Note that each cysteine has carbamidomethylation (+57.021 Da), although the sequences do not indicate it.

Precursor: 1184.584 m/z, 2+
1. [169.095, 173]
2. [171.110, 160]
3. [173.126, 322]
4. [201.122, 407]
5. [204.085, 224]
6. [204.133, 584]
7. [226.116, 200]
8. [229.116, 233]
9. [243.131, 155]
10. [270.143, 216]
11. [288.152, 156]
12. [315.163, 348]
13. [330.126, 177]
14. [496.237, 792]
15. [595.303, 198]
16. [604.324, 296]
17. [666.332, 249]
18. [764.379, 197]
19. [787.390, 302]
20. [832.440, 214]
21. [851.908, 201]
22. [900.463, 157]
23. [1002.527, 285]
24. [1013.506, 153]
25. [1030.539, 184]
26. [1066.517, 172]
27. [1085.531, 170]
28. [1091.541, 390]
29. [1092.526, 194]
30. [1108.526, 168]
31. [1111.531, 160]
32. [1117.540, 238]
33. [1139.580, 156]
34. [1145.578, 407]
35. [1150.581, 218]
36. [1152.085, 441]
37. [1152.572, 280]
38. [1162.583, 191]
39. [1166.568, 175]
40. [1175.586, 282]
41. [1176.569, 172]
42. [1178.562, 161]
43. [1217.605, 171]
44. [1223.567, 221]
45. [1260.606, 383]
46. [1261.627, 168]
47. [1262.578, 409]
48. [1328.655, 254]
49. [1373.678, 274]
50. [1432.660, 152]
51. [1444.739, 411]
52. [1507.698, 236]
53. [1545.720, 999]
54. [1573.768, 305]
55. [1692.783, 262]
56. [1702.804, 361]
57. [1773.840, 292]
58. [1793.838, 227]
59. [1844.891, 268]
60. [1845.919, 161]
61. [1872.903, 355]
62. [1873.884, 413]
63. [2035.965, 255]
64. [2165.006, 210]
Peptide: YNQLLRIEDDLAEEAVYEGK, 0.99
Modifications: none
Cleavages seen: 12 of 19
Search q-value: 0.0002
Order taken from the database: Y1-E8
Explained peaks:
204.133: y2+
496.237: y4+
595.303: y5+
666.332: y6+
1108.526: y10+
1223.567: y11+
1030.539: b8+
1145.578: b9+
1260.606: b10+
1373.678: b11+
1444.739: b12+
1573.768: b13+
787.390: b13++
1702.804: b14+
851.908: b14++
1773.840: b15+
1872.903: b16+
2035.965: b17+
2165.006: b18+
1111.531: b19++
315.163: y3-H2O+
1175.586: prec-H2O++
330.126: AEE internal

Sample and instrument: Digested with trypsin. Fragmentation by HCD; spectra measured on Q Exactive Plus.